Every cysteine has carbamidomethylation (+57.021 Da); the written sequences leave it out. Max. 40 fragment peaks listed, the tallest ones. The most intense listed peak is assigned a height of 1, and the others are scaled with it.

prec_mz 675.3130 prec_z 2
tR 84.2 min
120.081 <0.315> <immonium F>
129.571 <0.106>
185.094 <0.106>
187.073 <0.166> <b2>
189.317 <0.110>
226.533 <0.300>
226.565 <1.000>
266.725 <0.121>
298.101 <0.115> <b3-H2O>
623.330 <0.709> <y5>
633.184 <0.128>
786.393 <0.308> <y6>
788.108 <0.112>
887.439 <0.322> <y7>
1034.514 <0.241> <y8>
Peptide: EGEFTYPFFGR (confidence 99%)
Mods: none
Calculated mass: 1348.6088 Da
From protein: CotH protein (Ferpe_1819, H9UEC7)
Location: 219-229
Order not fixed by the main ion series: E1-G2, P7-R11

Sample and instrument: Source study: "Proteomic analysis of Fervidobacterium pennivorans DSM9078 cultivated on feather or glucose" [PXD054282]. Species: Fervidobacterium pennivorans DSM 9078. The protease here was trypsin. These spectra were measured on Orbitrap Exploris 480.